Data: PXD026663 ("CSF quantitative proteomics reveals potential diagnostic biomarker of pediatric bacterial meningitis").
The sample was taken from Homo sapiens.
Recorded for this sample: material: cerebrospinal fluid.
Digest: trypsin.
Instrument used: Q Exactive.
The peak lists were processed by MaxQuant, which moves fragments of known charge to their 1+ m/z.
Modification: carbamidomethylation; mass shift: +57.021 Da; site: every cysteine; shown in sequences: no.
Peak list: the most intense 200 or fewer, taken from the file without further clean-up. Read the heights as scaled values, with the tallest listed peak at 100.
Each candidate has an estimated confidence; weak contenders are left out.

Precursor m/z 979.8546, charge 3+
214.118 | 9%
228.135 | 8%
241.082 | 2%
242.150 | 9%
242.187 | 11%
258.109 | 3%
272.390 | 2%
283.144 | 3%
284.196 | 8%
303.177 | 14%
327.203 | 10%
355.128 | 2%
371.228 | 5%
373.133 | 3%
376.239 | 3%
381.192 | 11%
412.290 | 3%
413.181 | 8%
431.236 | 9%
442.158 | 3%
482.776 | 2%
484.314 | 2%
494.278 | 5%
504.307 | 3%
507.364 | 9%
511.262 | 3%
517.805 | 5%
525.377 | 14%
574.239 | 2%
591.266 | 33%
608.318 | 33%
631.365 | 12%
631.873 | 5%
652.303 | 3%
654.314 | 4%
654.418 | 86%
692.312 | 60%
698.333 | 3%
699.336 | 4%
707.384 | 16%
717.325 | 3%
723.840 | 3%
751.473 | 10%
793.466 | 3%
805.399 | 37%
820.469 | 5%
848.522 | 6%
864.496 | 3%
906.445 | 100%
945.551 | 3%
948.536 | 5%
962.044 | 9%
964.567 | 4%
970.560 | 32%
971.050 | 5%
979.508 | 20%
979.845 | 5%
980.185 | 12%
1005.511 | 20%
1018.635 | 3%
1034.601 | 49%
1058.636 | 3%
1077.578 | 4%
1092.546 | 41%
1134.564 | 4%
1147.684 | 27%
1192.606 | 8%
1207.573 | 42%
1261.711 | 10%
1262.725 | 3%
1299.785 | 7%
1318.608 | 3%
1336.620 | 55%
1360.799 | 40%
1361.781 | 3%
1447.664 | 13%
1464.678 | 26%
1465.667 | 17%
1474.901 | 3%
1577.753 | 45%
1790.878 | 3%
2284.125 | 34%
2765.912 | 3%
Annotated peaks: [(303.18, "y3 +GAR"), (431.24, "y4 +Q"), (591.27, "y5 +C"), (692.31, "y6 +T"), (805.40, "y7 +L"), (906.45, "y8 +T"), (1005.51, "y9 +V"), (1092.55, "y10 +S"), (1207.57, "y11 +D"), (1336.62, "y12 +E"), (1464.68, "y13 +Q"), (1577.75, "y14 +L"), (1790.88, "y16 +NV"), (2284.13, "y20"), (284.20, "b3 +AVL"), (412.29, "b4 +K"), (525.38, "b5 +L"), (654.42, "b6 +E"), (751.47, "b7 +P"), (376.24, "b7++"), (848.52, "b8 +P"), (1034.60, "b9 +W"), (517.81, "b9++"), (1147.68, "b10 +I"), (631.37, "b11++ +N"), (1360.80, "b12 +V"), (574.24, "y5-NH3"), (1318.61, "y12-H2O"), (723.84, "y13-H2O++"), (507.36, "b5-H2O"), (214.12, "internal NV"), (228.14, "internal IN"), (242.15, "internal LQ"), (242.19, "internal LK"), (258.11, "internal QE"), (327.20, "internal INV"), (371.23, "internal KLE"), (373.13, "internal QED"), (381.19, "internal PPW"), (484.31, "internal LKLE"), (494.28, "internal PPWI"), (511.26, "internal PWIN"), (608.32, "internal PPWIN"), (707.38, "internal PPWINV")]
Candidates:
1. AVLKLEPPWINVLQEDSVTLTCQGAR	confident
Formula: C130H213N35O40S
Theoretical neutral mass: 2936.5430 Da
Bond coverage: 21 of 25
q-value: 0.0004
Protein: Low affinity immunoglobulin gamma Fc region receptor II-a (FCGR2A, P12318)
Protein positions: 41-66
Taxon: Homo sapiens